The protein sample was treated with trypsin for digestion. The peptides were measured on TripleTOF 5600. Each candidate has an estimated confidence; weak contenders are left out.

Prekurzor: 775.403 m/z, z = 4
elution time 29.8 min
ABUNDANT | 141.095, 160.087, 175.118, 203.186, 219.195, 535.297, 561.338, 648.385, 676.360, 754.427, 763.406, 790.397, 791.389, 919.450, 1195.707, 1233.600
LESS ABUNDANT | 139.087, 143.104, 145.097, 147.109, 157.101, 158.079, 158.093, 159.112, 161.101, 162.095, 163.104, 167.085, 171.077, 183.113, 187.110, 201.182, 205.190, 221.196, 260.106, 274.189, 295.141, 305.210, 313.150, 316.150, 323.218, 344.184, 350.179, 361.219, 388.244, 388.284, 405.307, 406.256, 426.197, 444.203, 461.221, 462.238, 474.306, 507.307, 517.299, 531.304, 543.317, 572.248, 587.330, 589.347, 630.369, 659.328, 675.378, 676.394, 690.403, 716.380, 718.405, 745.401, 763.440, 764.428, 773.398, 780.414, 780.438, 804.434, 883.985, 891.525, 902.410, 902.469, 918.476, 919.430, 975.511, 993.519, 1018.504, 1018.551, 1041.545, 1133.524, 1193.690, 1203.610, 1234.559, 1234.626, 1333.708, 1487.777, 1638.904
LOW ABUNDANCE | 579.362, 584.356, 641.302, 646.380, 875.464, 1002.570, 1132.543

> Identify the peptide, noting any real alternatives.
[+304.2054]-TEIDK[+304.2054]PSQMQVTDVQDNSISVR
Confidence in the match: 0.99
Next best: -

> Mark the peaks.
175.118 y1+ | 274.189 y2+ | 361.219 y3+ | 474.306 y4+ | 561.338 y5+ | 675.378 y6+ | 790.397 y7+ | 918.476 y8+ | 1132.543 y10+ | 1233.600 y11+ | 406.256 b1+ | 535.297 b2+ | 648.385 b3+ | 763.406 b4+ | 1195.707 b5+ | 690.403 b7++ | 754.427 b8++ | 1638.904 b9+ | 883.985 b10++ | 1041.545 b13++ | 158.093 y1-NH3+ | 543.317 y5-H2O+ | 517.299 b2-H2O+ | 630.369 b3-H2O+ | 745.401 b4-H2O+ | 589.347 b5-H2O++ | 875.464 b10-NH3++ | 975.511 b12-NH3++ | 1203.610 b16-H2O++ | 507.307 a2+ | 295.141 PSQ-H2O internal | 313.150 PSQ internal | 316.150 VTD internal | 572.248 PSQMQ internal | 305.210 cleaved tag

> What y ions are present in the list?
y1, y2, y3, y4, y5, y6, y7, y8, y10 and y11.

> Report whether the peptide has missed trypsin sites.
It has none.

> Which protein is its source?
Fibronectin (Fn1, P11276), residues 1630 to 1651.